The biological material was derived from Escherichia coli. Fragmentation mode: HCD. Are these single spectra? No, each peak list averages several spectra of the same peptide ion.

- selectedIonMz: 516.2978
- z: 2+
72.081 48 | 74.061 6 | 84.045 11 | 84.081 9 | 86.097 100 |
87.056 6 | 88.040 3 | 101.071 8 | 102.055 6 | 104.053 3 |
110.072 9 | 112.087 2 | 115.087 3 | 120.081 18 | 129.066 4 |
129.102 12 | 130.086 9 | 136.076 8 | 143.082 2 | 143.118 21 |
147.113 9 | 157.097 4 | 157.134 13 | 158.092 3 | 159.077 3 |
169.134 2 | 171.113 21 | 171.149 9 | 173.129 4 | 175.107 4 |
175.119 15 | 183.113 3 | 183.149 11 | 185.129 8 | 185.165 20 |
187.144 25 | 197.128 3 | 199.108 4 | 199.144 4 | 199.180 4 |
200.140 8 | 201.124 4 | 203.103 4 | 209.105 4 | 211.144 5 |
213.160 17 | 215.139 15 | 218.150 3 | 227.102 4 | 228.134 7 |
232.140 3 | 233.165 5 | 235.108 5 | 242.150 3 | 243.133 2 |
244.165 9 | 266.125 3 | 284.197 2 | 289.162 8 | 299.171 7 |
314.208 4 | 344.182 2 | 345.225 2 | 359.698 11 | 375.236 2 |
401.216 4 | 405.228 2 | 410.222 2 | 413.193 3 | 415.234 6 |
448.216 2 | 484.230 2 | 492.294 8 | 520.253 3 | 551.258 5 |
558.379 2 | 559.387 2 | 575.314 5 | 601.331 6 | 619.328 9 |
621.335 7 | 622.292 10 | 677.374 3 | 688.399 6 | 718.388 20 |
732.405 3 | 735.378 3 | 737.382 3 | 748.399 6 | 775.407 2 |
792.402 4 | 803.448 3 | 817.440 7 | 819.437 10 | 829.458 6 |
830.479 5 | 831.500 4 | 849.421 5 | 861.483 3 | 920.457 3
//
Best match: AVLFGSVGGPK
Certainty: 95%
Monoisotopic mass: 1030.5811 Da
Matched intensity: 36%
Protein match: 3-isopropylmalate dehydrogenase (leuB, P30125)
Organism: Escherichia coli
Peaks accounted for:
ion	m/z
imm V	72.08
imm K-NH3	84.08
imm L/I	86.10
imm F	120.08
y1-H2O	129.10
y1-NH3	130.09
a2	143.12
y1	147.11
b2	171.11
y2	244.17
b3	284.20
b6	575.31
y7	601.33
y8	748.40
y9	861.48
Looks chimeric with: VLTPEFVAR, 2+, precursor 516.30. Ions: y1 175.12, b2 213.16, b3 314.21, y3 345.23, y4 492.29, y5 621.34, y6 718.39, y7 819.44